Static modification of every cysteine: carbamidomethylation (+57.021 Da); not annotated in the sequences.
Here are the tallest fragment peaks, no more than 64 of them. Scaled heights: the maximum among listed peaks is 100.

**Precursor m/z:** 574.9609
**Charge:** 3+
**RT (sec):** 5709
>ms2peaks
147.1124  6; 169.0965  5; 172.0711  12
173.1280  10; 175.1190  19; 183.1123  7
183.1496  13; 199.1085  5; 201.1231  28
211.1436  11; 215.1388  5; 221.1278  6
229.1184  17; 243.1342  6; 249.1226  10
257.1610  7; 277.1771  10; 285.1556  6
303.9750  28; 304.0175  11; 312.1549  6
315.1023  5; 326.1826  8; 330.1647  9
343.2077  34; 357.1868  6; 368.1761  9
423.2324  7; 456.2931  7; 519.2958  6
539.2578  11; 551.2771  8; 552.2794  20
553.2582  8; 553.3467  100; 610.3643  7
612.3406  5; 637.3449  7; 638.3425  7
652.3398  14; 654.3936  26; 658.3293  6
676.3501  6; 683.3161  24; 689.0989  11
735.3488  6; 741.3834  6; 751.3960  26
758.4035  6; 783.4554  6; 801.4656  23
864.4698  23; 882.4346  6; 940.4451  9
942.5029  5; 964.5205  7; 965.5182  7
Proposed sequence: VWDLAQQMVLNSYR (probable)
Bonds covered: 5 of 13 | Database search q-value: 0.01 | From protein: Methylosome protein WDR77 (WDR77, Q5E9I7) | Residues: 151-164 | Species: Bos taurus | Neutral mass: 1721.861 Da | Stretches of unproven order: V1-Q7, N11-Y13
Ions assigned:
175.1190,y1
539.2578,y4
652.3398,y5
751.3960,y6
882.4346,y7
Probably co-isolated: VESLESLYFTPIPAR, 3+, precursor 574.64. Ions: b2 229.1184, y3 343.2077, y4 456.2931, y5 553.3467, y6 654.3936, y7 801.4656, y8 964.5205

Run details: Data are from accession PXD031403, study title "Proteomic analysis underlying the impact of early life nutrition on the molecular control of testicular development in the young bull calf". Species sampled: Bos taurus. Proteins were cut into peptides with trypsin. Which instrument and fragmentation? Q Exactive and HCD.